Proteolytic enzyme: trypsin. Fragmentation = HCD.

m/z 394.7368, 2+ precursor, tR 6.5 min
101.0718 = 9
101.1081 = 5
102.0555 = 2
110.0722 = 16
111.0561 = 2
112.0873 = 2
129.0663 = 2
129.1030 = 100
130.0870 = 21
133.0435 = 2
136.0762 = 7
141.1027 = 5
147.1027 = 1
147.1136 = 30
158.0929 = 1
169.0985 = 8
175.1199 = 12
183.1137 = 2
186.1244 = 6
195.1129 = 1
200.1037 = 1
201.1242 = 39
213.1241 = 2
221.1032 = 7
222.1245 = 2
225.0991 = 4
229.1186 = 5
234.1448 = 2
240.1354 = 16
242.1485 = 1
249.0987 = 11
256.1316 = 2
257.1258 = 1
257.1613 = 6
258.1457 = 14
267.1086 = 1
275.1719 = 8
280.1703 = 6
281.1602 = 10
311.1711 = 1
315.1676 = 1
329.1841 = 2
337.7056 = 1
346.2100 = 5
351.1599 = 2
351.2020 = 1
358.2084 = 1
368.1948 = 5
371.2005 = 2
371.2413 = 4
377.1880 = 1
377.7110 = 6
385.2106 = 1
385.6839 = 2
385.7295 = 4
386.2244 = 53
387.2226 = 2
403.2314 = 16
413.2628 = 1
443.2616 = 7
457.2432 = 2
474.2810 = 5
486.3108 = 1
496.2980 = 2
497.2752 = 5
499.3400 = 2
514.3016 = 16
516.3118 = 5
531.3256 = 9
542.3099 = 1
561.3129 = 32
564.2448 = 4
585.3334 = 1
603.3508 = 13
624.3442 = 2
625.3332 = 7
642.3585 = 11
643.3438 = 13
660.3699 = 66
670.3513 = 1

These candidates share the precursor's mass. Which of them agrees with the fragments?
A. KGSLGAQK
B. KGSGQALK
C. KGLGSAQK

It is A, KGSLGAQK.

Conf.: high
Fragment matches:
101.0718,imm Q
101.1081,a1+
129.0663,internal-GA
129.1030,y1-H2O+
130.0870,y1-NH3+
147.1136,y1+
169.0985,b2-NH3+
183.1137,internal-SL-H2O
186.1244,b2+
200.1037,internal-AQ
201.1242,internal-SL
242.1485,internal-LGA
256.1316,b3-NH3+
257.1258,internal-GAQ
257.1613,y2-H2O+
258.1457,y2-NH3+
275.1719,y2+
315.1676,internal-GSLG
329.1841,y3-NH3+
346.2100,y3+
385.7295,parent-H2O++
386.2244,parent-NH3++
403.2314,y4+
443.2616,b5+
497.2752,b6-NH3+
514.3016,b6+
516.3118,y5+
585.3334,y6-H2O+
603.3508,y6+
624.3442,b7-H2O+
625.3332,b7-NH3+
642.3585,b7+
643.3438,y7-NH3+
660.3699,y7+